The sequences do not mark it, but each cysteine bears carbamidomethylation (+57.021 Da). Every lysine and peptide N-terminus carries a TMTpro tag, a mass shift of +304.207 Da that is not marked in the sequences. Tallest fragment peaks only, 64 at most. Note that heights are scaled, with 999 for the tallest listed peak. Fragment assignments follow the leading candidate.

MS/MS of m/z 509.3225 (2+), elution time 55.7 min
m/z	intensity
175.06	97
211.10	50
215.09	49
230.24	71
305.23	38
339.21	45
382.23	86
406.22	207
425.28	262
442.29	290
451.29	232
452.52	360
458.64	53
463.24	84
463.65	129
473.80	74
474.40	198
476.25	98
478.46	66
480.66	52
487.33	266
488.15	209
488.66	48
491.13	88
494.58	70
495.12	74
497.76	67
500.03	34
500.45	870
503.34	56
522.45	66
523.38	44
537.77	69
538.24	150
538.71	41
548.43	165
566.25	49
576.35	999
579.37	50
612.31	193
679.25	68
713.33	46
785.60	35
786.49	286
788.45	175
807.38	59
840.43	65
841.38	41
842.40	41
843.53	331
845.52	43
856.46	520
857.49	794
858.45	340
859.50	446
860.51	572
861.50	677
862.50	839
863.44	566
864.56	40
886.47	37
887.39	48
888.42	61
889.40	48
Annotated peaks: 175.06 (y1 +R), 442.29 (y4 +PLG), 612.31 (y6 +GI), 406.22 (b1 +T), 463.24 (b2 +G), 576.35 (b3 +I), 786.49 (b5 +PL), 843.53 (b6 +G), 215.09 (y2-NH3), 425.28 (y4-NH3), 538.24 (y5-NH3), 548.43 (a3), 500.45 (prec-H2O++)
Best candidate: TGIPLGR 95%
PTMs: only the fixed ones
Molecular formula: C39[13C]7H81N11[15N]2O12
Calculated monoisotopic mass: 1016.6303 Da
Explained intensity: 32%
Protein: 2,3-dihydro-2,3-dihydroxybenzoate dehydrogenase (KY5_3428, A0A291QA94)
Neutral mass: 1016.630 Da
Residues the ladder does not order: P4-L5

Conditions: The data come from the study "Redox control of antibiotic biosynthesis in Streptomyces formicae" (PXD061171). Sampled organism(s): Streptomyces formicae. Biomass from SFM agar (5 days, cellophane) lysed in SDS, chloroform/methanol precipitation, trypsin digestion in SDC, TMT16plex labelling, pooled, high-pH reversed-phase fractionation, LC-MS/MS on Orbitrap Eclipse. Sample details: material: whole-cell biomass; medium: SFM agar; time: 5 days growth. The protein sample was treated with trypsin for digestion. Spectra were acquired by CID fragmentation; the instrument was Orbitrap Eclipse. The fragment scans are low resolution (about ±0.5 m/z).